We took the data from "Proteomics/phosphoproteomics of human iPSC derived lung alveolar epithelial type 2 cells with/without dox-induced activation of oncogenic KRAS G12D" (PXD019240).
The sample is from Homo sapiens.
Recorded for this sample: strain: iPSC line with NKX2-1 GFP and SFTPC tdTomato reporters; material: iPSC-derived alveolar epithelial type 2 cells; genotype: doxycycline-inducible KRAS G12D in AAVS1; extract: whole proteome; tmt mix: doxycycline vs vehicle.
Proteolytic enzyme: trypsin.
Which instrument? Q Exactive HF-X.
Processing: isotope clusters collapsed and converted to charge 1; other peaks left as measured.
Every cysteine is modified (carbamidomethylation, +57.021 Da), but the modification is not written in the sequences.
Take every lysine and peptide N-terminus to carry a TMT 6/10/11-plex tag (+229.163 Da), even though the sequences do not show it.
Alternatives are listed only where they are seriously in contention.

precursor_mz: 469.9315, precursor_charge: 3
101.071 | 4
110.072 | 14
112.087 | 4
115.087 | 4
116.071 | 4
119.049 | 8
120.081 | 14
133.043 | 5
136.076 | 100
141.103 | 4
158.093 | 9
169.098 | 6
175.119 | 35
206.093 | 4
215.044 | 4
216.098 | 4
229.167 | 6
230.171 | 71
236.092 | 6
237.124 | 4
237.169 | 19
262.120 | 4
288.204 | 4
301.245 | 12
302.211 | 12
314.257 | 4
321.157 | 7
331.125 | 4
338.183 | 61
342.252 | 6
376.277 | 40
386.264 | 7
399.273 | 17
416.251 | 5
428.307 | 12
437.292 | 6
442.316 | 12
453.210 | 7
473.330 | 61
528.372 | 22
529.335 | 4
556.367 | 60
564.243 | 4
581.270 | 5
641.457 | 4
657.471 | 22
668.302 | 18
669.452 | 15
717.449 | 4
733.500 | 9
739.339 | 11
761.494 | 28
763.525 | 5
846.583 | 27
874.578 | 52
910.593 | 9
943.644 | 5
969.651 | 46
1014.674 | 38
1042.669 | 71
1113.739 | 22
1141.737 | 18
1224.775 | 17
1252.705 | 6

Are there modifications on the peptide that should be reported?
No, nothing to report.

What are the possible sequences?
VVGALASQDYR - confident

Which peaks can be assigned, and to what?
imm Y at 136.076 | cleaved tag at 230.171 | y2 at 338.183 | b4 at 556.367 | y1 at 175.119 | a4 at 528.372 | y5 at 668.302 | b5 at 669.452 | b2 at 428.307 | a1 at 301.245 | y6 at 739.339 | y1-NH3 at 158.093 | y3 at 453.210 | y2-NH3 at 321.157 | y4 at 581.270 | internal SQD at 331.125 | y4-NH3 at 564.243 | imm Q at 101.071 | imm R-NH3 at 112.087 | a5 at 641.457